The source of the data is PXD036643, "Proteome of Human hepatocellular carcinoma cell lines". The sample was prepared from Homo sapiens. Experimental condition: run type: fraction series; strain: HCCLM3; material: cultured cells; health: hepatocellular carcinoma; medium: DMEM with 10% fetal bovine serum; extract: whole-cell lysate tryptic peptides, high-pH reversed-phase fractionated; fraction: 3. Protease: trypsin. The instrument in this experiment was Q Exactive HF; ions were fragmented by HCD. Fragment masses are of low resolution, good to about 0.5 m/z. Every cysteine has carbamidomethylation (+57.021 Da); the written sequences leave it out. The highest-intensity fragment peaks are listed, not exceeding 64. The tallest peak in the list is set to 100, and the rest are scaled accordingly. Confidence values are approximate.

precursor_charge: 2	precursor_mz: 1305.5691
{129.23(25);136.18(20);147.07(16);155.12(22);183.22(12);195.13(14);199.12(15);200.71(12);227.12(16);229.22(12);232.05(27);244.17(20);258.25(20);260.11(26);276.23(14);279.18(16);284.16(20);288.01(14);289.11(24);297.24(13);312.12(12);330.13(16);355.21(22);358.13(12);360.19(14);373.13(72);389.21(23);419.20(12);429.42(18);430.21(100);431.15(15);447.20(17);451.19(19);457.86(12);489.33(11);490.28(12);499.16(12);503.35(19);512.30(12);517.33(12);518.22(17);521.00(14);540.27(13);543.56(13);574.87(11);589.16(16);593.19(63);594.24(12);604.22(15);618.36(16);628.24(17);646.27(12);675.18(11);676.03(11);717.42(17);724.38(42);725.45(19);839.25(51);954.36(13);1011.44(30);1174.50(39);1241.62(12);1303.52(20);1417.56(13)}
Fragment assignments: 147.07 y1 +K | 276.23 y2 +E | 373.13 y3 +P | 430.21 y4 +G | 593.19 y5 +Y | 724.38 y6 +M | 839.25 y7 +D | 954.36 y8 +D | 1011.44 y9 +G | 1174.50 y10 +Y | 1303.52 y11 +E | 1417.56 y12 +N | 1241.62 y21++ | 289.11 b2 +KC | 517.33 b4 +VE | 646.27 b5 +E | 717.42 b6 +A | 355.21 y3-H2O | 499.16 b4-H2O | 628.24 b5-H2O | 360.19 a3 | 489.33 a4 | 618.36 a5 | 136.18 immonium Y | 431.15 y4 isotope | 594.24 y5 isotope | 725.45 y6 isotope
Plausible peptides:
1) KCVEEAYSLLNEYGDDMYGPEK (confident, 99%)
Mods: only the fixed ones; Theoretical neutral mass: 2609.1302 Da; Precursor mass error: -2.5 ppm; Share of listed intensity explained: 55%; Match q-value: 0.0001; Order not shown by the fragments: V3-E4, Y7-L10